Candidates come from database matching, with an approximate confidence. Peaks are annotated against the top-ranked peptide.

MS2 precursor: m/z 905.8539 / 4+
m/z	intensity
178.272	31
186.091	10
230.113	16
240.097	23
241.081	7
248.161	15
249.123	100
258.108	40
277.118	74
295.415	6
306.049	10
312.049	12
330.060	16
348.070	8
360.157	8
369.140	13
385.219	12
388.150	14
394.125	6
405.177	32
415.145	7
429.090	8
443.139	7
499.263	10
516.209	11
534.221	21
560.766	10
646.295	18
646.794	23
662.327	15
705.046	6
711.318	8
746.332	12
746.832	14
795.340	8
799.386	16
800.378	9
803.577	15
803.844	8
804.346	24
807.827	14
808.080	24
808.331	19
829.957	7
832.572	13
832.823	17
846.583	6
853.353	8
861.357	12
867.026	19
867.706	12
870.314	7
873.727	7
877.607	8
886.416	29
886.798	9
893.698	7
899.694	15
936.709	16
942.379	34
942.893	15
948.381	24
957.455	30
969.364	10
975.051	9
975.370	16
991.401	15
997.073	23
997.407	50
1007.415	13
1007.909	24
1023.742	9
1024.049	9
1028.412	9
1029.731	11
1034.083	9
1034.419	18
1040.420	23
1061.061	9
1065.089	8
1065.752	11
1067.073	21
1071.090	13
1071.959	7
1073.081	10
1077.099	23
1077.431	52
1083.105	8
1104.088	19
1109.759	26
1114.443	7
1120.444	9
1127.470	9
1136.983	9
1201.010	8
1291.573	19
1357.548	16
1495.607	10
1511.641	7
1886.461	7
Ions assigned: 248.161 = y2 +TK; 385.219 = y3 +H; 499.263 = y4 +N; 662.327 = y5 +Y; 799.386 = y6 +H; 886.416 = y7 +S; 957.455 = y8 +A; 560.766 = y9++ +Y; 1291.573 = y11 +GN; 646.295 = y11++; 746.332 = y13++ +AE; 803.844 = y14++ +D; 861.357 = y15++ +D; 942.893 = y16++ +Y; 1007.415 = y17++ +E; 1029.731 = y25+++; 277.118 = b2 +FE; 405.177 = b3 +Q; 534.221 = b4 +E; 795.340 = y14-NH3++; 1127.470 = y19-NH3++; 388.150 = b3-NH3; 516.209 = b4-H2O; 249.123 = a2; 240.097 = internal AEG-H2O; 258.108 = internal AEG; 394.125 = internal YDD; 646.794 = y11++ M+1; 746.832 = y13++ M+1; 800.378 = y6 M+1; 1007.909 = y17++ M+1
Top candidate: FEQEFEDS[Phospho]EEEKEYDDAEGNYASHYNHTK 0.99
Mods: phosphorylation on S8 | Calculated monoisotopic mass: 3619.3849 Da | Precursor mass error: +0.4 ppm | Intensity explained: 40% | Residues whose order the peaks leave open: F1-E2, F5-K12, A17-E18, G19-N20, T28-K29

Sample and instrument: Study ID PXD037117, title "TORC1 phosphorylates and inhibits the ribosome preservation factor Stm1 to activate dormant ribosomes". Species listed for the study: Saccharomyces cerevisiae and Homo sapiens. Note that the instrument was Orbitrap Fusion Lumos.